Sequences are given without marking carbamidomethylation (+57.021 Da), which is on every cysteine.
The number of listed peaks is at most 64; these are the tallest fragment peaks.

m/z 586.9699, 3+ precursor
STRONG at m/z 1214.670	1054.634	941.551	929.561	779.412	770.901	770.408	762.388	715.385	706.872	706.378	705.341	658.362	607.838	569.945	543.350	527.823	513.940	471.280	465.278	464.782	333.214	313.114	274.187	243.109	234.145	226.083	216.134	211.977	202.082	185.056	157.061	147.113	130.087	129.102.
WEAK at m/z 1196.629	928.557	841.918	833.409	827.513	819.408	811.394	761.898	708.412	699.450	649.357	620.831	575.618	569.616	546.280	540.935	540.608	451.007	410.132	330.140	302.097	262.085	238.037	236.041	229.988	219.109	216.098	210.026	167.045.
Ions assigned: 658.362 (y11++) | 715.385 (y12++) | 234.145 (y2) | 607.838 (y10++) | 202.082 (b2) | 770.901 (y13-NH3++) | 471.280 (y8++) | 779.412 (y13++) | 941.551 (y8) | 706.872 (y12-NH3++) | 185.056 (b2-NH3) | 527.823 (y9++) | 129.102 (y1-H2O) | 770.408 (y13-H2O++) | 147.113 (y1) | 543.350 (y5) | 313.114 (b3-NH3) | 1214.670 (y10) | 130.087 (y1-NH3) | 706.378 (y12-H2O++) | 1054.634 (y9) | 243.109 (int(NQ)) | 333.214 (y3) | 216.134 (y2-H2O) | 649.357 (y11-H2O++) | 216.098 (int(NT)) | 330.140 (b3) | 699.450 (y6) | 827.513 (y7) | 262.085 (int(TC))
Rank 1: SNQNTCINQRPLVSK
Match confidence: 99%
Error: +2.0 ppm; Cleavages seen: 12 of 14; Source protein: DNA-directed RNA polymerase subunit beta (rpoB, Q51561); Measured neutral mass: 1757.888 Da

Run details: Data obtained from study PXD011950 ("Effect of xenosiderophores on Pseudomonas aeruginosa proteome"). The sample was obtained from Pseudomonas aeruginosa PAO1. Recorded for this sample: strain: PAO1; material: cell lysate; medium: iron-starvation medium. Digestion protease: trypsin. The experiment used Q Exactive as its mass spectrometer.